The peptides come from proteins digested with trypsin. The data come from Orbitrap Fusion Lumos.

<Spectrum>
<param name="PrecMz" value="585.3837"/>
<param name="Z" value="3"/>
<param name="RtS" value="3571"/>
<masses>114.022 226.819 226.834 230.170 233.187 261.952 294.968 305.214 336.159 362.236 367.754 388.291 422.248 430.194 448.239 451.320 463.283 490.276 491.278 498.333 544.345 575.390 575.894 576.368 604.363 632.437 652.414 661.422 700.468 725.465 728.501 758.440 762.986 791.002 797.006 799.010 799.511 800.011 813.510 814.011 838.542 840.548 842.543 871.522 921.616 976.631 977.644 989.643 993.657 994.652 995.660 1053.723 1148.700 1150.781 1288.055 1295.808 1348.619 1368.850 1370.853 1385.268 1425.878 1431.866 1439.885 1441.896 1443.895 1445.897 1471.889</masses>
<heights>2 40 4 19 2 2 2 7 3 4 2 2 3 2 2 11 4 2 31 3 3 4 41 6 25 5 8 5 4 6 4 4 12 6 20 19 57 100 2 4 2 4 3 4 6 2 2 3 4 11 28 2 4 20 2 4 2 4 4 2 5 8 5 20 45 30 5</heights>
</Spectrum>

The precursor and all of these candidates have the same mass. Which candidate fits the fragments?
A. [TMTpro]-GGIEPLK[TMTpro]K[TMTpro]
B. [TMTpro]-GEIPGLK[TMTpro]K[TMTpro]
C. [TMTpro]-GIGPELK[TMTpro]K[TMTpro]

Select B ([TMTpro]-GEIPGLK[TMTpro]K[TMTpro]).

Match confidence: confident
Peaks accounted for: 451.320 y1, 1053.723 y4, 1150.781 y5, 575.894 y5++, 632.437 y6++, 362.236 b1, 491.278 b2, 604.363 b3, 758.440 b5, 871.522 b6, 652.414 b7++, 463.283 a2, 576.368 a3, 700.468 PGLK[TMTpro] internal, 305.214 whole tag